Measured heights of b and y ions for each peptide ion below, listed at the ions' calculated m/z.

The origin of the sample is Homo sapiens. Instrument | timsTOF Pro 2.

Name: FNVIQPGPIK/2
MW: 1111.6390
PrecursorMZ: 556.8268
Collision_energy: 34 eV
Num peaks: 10
262.119 100 b2
357.250 60 y3
361.187 96 b3
414.271 89 y4
474.271 44 b4
511.324 45 y5
639.382 37 y6
752.466 44 y7
851.535 54 y8
965.578 30 y9

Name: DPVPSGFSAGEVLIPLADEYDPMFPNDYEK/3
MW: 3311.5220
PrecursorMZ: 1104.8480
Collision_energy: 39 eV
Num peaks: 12
570.755 84 y9^2+
765.341 100 y6
867.354 80 y14^2+
912.410 48 y7
972.422 85 y16^2+
1044.463 52 b11
1140.503 63 y9
1143.532 62 b12
1255.530 30 y10
1256.616 73 b13
1369.700 40 b14
1501.194 66 y27^2+

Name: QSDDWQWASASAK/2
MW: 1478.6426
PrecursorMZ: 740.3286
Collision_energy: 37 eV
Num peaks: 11
376.219 60 y4
446.152 69 b4
463.251 100 y5
534.288 89 y6
632.231 36 b5
720.367 53 y7
848.426 64 y8
1034.505 45 y9
1149.532 38 y10
1264.559 16 y11
1351.591 53 y12